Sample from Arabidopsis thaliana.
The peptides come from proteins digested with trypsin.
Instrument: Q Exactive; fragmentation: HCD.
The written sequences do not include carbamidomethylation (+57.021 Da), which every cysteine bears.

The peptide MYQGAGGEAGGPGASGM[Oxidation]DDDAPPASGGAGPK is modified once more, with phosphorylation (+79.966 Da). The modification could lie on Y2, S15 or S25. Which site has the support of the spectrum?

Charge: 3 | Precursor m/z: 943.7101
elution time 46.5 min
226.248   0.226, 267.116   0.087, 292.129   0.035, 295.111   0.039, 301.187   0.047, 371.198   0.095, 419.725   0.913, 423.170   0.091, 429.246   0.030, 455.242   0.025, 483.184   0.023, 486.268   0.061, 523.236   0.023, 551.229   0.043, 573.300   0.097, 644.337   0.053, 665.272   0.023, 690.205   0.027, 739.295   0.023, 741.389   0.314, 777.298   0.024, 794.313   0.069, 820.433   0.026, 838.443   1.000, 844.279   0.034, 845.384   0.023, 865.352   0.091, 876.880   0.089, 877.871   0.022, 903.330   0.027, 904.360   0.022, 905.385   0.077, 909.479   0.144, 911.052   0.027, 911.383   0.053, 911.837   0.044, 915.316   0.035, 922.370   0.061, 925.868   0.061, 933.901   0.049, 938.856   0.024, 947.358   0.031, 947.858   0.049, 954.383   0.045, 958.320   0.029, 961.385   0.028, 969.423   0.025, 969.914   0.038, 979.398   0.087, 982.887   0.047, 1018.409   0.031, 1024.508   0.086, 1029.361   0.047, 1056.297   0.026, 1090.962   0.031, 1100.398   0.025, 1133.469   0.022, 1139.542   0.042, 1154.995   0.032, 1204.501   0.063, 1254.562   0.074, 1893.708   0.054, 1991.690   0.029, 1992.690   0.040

The modification resides on S15; written in full, MYQGAGGEAGGPGAS[Phospho]GM[Oxidation]DDDAPPASGGAGPK. The signal assigned to y10²⁺ at 419.725, y9 at 741.389 and y10 at 838.443 is compatible with S15 and not with S25. Agreement with b3 at 423.170, b9 at 865.352 and b11 at 979.398 is found for S15 but not for Y2.

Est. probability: 99%
Peak identities: y10 = 838.443, y10²⁺ = 419.725, y9 = 741.389, y11 = 909.479, y7 = 573.300, y9²⁺ = 371.198, b3 = 423.170, b9 = 865.352, y20-H3PO4²⁺ = 876.880, a2 = 267.116, b11 = 979.398, y12 = 1024.508, y21-H3PO4²⁺ = 905.385, y14 = 1254.562, b8 = 794.313, b14 = 1204.501, b10 = 922.370, y6 = 486.268, y20²⁺ = 925.868, b21-H3PO4 = 1893.708, parent-H3PO4³⁺ isotope = 911.383, y8 = 644.337, y22-H3PO4²⁺ = 933.901, y3 = 301.187, y22²⁺ = 982.887, y21²⁺ = 954.383, b5 = 551.229, y13 = 1139.542, b21 isotope = 1992.690, b2 = 295.111, int. YQ = 292.129, y28-H3PO4²⁺ = 1154.995, y26-H3PO4²⁺ = 1090.962, y23²⁺ = 1018.409, y5 = 429.246, b21 = 1991.690, b11-H2O = 961.385, parent-H3PO4³⁺ = 911.052, y10-H2O = 820.433, y23-H3PO4²⁺ = 969.423, y11²⁺ = 455.242, b7 = 665.272, a5 = 523.236, b13 = 1133.469, b10-H2O = 904.360